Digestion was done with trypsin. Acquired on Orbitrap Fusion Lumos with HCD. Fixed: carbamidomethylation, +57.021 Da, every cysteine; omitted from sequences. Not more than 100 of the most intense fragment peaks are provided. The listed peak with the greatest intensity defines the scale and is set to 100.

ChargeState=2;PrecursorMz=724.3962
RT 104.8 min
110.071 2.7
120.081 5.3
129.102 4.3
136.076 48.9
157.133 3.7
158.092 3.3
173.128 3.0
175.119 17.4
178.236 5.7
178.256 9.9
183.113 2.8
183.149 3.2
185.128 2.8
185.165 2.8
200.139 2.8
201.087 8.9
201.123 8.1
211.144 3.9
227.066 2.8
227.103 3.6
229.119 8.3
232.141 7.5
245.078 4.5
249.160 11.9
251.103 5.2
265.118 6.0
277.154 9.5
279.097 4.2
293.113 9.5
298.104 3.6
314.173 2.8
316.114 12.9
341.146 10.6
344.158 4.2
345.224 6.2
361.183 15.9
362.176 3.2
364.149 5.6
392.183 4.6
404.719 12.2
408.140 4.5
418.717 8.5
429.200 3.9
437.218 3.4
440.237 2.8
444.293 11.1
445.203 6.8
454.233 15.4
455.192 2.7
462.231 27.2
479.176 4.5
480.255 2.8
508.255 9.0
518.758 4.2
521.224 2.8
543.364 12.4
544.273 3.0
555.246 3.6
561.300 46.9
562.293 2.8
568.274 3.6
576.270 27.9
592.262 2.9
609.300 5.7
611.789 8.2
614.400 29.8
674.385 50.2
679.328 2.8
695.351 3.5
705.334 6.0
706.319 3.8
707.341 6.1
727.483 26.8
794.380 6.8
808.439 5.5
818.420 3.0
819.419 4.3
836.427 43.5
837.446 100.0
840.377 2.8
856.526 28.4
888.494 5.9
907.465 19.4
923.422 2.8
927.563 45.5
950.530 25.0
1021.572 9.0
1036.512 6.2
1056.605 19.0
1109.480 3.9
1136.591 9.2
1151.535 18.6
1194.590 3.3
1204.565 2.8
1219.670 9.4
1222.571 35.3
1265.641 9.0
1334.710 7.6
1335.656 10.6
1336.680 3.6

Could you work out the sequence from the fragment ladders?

Precursor m/z = 724.3962, charge = 2+, neutral mass = 1446.778 Da.

Reading from the C-terminal end, the y series starts at water plus a proton (19.018):
y1 175.119: +156.101 = R
y2 232.141: +57.022 = G
y3 345.224: +113.083 = L/I
y4 444.293: +99.069 = V
y5 543.364: +99.071 = V
y6 614.400: +71.036 = A
y7 727.483: +113.083 = L/I
y8 856.526: +129.043 = E
y9 927.563: +71.037 = A
y10 1056.605: +129.042 = E
y11 1219.670: +163.065 = Y
From the last y ion up to MH+: 228.12 = perhaps D + L/I, or E + V (order unknown)

We read the b series from the N-terminus, starting from a proton (1.007):
b2 229.119: +228.112 = perhaps D + L/I, or E + V, or M + P (order unknown)
b3 392.183: +163.064 = Y
b4 521.224: +129.041 = E
b5 592.262: +71.038 = A

Reading, N- to C-terminus: [228.112 Da]YEAELAVVLGR (unresolved stretches are given as masses). Leu and Ile weigh the same, so both are written L.

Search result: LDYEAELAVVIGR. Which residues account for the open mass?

- LD: calculated 228.111, observed 228.112
Its calculated mass is 1446.772 Da, and the precursor gives 1446.778.

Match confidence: near certain, 99%
Peak labels: 136.076 (Y immonium) | 927.563 (y9) | 614.400 (y6) | 856.526 (y8) | 727.483 (y7) | 1056.605 (y10) | 175.119 (y1) | 543.364 (y5) | 444.293 (y4) | 1219.670 (y11) | 229.119 (b2) | 201.123 (a2) | 232.141 (y2) | 345.224 (y3) | 364.149 (int. YEA) | 392.183 (b3) | 479.176 (int. DYEA) | 408.140 (int. DYE) | 158.092 (y1-NH3) | 592.262 (b5) | 314.173 (int. AEL) | 521.224 (b4)
Probable second peptide in the scan: IADHATNIAEDAIYLVTGER [z=3] - 185.128 (b2) | 361.183 (y3) | 437.218 (b4) | 462.231 (y4) | 508.255 (b5) | 561.300 (y5) | 609.300 (b6) | 674.385 (y6) | 836.427 (b8) | 837.446 (y7) | 907.465 (b9) | 950.530 (y8) | 1021.572 (y9) | 1036.512 (b10) | 1136.591 (y10) | 1151.535 (b11) | 1222.571 (b12) | 1265.641 (y11) | 1335.656 (b13) | 1336.680 (y12)